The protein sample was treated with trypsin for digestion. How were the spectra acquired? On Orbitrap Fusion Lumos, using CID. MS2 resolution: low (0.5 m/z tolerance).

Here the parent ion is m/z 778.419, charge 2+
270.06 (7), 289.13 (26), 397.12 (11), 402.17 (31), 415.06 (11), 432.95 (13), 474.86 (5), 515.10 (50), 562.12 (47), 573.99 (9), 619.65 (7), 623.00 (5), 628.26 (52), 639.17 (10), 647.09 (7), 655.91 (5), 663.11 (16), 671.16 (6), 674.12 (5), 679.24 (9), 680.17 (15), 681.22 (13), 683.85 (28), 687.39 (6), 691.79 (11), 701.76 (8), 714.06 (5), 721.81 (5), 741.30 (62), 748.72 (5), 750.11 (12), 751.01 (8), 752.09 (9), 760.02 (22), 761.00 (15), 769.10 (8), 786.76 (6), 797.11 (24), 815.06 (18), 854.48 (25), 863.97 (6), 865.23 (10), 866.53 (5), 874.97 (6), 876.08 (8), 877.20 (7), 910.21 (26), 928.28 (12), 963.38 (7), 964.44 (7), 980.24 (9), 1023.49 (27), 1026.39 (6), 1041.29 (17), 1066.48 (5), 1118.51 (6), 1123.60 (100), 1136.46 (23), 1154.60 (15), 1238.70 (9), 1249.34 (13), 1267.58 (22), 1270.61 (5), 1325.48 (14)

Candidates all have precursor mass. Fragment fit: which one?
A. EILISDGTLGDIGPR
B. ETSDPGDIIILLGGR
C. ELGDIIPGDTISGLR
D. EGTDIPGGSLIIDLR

Best fit: B
The number of matched b and y ions is 3 for A, 21 for B, 5 for C and 2 for D.

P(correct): 99%
Peaks accounted for:
- y11+, 1123.60
- y7+, 741.30
- y6+, 628.26
- y5+, 515.10
- y11++, 562.12
- y4+, 402.17
- b10-H2O+, 1023.49
- y3+, 289.13
- b9-H2O+, 910.21
- y8+, 854.48
- b8-H2O+, 797.11
- b11-H2O+, 1136.46
- b12+, 1267.58
- b8+, 815.06
- b10+, 1041.29
- b11+, 1154.60
- y13+, 1325.48
- b4+, 432.95
- b9+, 928.28
- b4-H2O+, 415.06
- y12+, 1238.70
- y12++, 619.65
- y10+, 1026.39
- a7+, 674.12
- y14++, 714.06